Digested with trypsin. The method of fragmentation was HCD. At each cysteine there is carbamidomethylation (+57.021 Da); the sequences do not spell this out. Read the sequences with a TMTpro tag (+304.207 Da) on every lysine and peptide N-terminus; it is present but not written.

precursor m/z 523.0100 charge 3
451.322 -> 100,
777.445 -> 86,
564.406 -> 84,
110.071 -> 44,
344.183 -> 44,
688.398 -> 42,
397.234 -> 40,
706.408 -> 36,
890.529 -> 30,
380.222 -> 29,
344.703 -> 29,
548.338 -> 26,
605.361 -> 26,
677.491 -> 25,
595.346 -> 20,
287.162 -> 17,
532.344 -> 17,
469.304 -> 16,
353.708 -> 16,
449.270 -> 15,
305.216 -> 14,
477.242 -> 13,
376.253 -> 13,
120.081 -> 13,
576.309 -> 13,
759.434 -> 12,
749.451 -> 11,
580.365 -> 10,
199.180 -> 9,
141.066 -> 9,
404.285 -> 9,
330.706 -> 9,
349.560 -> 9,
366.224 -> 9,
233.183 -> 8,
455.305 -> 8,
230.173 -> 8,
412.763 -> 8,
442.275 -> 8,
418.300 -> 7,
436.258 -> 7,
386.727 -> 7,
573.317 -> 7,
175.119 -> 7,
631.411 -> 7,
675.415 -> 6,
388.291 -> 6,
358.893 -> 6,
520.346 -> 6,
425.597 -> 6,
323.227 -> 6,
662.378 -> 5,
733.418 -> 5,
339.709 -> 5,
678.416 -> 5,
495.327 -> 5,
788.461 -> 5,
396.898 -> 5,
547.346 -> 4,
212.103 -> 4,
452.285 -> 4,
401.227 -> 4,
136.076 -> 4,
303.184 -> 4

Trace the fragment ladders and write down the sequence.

The uncharged mass of the precursor at m/z 523.0100 (3+) is 1566.008 Da.

Reading from the C-terminal end, the y series starts at water plus a proton (19.018):
y1 451.322: +432.304 = K(+304.21)
y2 564.406: +113.084 = L/I
y3 677.491: +113.085 = L/I
Final y -> MH+: 889.52 = an open gap

b series, reading in from the N-terminus, initial value a proton (1.007):
b2 449.270: +448.263 = perhaps G + S, after taking off the terminal +304.21 (order unknown)
b3 548.338: +99.068 = V
b4 605.361: +57.023 = G
b5 706.408: +101.047 = T
b6 777.445: +71.037 = A
b7 890.529: +113.084 = L/I
The whole peptide (MH+ - H2O) lies 658.48 above the last b ion, matching an open gap

Sequence with mass gaps: <448.263>VGTALLLK. L stands for leucine or isoleucine, which have the same mass.

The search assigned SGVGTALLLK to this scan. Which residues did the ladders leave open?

Gap 448.263 -> [+304.2071]-SG (448.261)
Its calculated mass is 1566.000 Da, and the precursor gives 1566.008.

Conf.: 99%
Interpreted peaks: 305.216 [intact tag]; 449.270 [b2]; 451.322 [y1]; 520.346 [a3]; 548.338 [b3]; 564.406 [y2]; 605.361 [b4]; 677.491 [y3]; 678.416 [a5]; 688.398 [b5-H2O]; 706.408 [b5]; 749.451 [a6]; 759.434 [b6-H2O]; 777.445 [b6]; 890.529 [b7]